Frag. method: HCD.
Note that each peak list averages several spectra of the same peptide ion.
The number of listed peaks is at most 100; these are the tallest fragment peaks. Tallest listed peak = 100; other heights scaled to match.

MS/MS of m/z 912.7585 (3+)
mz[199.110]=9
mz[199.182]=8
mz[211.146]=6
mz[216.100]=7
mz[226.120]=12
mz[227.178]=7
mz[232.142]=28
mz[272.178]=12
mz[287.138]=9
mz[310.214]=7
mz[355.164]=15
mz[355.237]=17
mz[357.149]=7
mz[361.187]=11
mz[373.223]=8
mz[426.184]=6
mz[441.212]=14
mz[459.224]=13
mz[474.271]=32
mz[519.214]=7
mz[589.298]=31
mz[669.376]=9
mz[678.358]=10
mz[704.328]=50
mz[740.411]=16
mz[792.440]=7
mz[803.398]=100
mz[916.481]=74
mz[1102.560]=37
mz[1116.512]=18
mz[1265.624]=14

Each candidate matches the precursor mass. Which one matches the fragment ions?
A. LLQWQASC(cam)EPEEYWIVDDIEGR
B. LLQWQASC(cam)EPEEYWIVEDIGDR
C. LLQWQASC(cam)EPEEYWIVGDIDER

A fits best.

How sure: high, 99%
Peak assignments: a2 at 199.182, b2 at 227.178, y2 at 232.142, QAS internal at 287.138, b3 at 355.237, y3 at 361.187, y4 at 474.271, PEEY internal at 519.214, y5 at 589.298, b5 at 669.376, y6 at 704.328, b6 at 740.411, y7 at 803.398, y8 at 916.481, y9 at 1102.560, b9 at 1116.512, y10 at 1265.624